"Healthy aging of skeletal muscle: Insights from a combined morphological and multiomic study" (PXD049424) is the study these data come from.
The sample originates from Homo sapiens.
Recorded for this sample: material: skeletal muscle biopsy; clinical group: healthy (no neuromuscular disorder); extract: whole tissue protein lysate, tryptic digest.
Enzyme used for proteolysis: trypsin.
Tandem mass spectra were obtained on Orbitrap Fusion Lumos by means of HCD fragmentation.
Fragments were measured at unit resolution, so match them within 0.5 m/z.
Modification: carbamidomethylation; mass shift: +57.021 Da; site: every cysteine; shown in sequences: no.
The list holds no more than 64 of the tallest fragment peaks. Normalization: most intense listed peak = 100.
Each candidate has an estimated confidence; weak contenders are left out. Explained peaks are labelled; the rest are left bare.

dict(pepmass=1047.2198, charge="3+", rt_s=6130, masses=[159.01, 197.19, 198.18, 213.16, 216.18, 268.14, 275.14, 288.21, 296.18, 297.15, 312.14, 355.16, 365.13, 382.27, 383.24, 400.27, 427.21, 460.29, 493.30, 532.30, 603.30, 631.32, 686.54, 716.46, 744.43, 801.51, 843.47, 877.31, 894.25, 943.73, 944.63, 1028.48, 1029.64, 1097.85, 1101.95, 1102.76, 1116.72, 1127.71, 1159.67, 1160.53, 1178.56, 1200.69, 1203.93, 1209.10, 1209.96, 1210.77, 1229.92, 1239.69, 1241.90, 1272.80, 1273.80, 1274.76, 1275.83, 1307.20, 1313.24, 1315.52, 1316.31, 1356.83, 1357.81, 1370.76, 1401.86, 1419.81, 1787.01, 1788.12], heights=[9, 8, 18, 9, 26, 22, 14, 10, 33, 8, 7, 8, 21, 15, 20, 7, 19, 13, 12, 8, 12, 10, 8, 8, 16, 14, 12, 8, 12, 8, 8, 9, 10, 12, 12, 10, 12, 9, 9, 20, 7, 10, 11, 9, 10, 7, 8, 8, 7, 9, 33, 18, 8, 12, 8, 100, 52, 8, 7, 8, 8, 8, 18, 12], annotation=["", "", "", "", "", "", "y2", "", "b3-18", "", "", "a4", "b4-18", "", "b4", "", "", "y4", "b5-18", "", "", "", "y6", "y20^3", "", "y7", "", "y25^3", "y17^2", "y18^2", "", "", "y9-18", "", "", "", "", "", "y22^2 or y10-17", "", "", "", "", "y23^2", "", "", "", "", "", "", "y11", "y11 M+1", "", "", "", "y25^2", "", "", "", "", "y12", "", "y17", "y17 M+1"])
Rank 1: ELAS(-h2o)QPDVDGFLVGGASLKPEFVDIINAKQ
Match probability: 0.20
Also possible: E(-h2o)LASQPDVDGFLVGGASLKPEFVDIINAKQ [0.20]
The peaks do not settle the modification site.